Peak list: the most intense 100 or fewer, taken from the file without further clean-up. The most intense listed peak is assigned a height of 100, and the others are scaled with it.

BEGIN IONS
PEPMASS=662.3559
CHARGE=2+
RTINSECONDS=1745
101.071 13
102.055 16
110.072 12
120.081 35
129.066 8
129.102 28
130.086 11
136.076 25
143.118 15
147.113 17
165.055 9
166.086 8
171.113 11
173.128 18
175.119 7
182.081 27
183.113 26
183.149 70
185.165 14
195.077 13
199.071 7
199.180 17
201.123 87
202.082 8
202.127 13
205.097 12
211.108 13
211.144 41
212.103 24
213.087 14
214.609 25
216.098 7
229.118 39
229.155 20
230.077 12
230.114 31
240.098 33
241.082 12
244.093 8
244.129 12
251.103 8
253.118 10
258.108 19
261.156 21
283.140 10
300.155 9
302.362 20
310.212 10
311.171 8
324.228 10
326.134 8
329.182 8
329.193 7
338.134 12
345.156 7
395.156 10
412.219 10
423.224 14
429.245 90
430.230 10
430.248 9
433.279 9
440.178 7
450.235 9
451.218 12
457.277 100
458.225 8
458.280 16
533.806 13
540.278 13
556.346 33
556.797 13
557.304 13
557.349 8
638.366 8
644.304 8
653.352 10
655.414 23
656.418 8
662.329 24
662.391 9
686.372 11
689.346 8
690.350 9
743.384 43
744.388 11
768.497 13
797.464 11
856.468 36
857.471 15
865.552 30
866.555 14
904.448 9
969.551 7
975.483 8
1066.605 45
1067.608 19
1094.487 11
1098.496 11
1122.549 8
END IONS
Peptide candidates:
- QEPIIWQPGQK | near certain
Mods: none
Theoretical neutral mass: 1322.6983 Da
Precursor error: -0.8 ppm
Matched intensity: 32%
Bond coverage: 7 of 10
Neutral mass: 1322.697 Da
Order taken from the database: Q1-E2, P8-Q10
Peak assignments: y4 at 429.245, y9 at 1066.605, y6 at 743.384, y7 at 856.468, b2-H2O at 240.098, a2 at 230.114, y1-H2O at 129.102, b2 at 258.108, y9 13C at 1067.608, y1 at 147.113, E immonium at 102.055, y7 13C at 857.471, y5 at 557.304, a1 at 101.071, y9^2+ at 533.806, y5-NH3 at 540.278, b2-NH3 at 241.082, b4-NH3 at 451.218, b3-NH3 at 338.134, y6 13C at 744.388, y1-NH3 at 130.086, internal-QPG at 283.140, precursor-H2O^2+ at 653.352, y4-NH3 at 412.219, internal-PII at 324.228, y4 13C at 430.248, b4-H2O at 450.235, internal-PIIWQ at 638.366, y8 at 969.551

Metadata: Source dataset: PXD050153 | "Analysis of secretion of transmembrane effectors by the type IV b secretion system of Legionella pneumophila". The sample derives from Legionella pneumophila. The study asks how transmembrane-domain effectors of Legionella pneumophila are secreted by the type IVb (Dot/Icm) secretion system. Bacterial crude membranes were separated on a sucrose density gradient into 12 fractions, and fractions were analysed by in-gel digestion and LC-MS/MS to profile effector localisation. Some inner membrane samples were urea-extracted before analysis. Protein digestion was performed with trypsin. The instrument was Q Exactive, and the fragmentation method was HCD.